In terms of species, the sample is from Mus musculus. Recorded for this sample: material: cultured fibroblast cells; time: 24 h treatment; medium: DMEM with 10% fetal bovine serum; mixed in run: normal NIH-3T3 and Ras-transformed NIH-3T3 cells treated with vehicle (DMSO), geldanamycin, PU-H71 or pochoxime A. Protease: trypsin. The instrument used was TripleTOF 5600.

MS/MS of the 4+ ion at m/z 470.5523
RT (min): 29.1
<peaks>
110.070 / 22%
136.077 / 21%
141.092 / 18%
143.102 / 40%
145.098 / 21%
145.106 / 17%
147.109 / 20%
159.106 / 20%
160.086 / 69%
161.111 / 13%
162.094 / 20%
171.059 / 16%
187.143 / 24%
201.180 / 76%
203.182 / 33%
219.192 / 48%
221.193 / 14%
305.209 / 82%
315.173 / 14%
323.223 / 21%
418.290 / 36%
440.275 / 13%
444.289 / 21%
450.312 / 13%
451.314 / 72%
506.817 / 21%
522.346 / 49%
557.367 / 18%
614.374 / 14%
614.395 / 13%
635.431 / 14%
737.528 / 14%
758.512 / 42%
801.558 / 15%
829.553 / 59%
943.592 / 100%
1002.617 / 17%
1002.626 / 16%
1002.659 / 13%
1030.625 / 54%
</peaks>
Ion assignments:
m/z 451.314: y1
m/z 522.346: y2
m/z 635.431: y3
m/z 758.512: b4
m/z 829.553: b5
m/z 943.592: b6
m/z 1030.625: b7
m/z 557.367: b2-NH3
m/z 506.817: b7-H2O²⁺
m/z 614.374: b9-NH3²⁺
m/z 801.558: a5
m/z 1002.626: a7
m/z 305.209: cleaved tag
Top hit: (itraq8)-RIIAANSITLAK(itraq8)
P(correct): 0.99
PTMs: an iTRAQ 8-plex tag on the N-terminus and an iTRAQ 8-plex tag on K12
Chemical formula: C70[13C]14H151N23[15N]2O22
Calculated mass: 1878.1876 Da
Precursor error: -4.0 ppm
Backbone bonds with an ion: 7 of 11
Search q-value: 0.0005
Protein match: Inositol monophosphatase 1 (Impa1, O55023)
Stretches of unproven order: R1-A4, I8-T9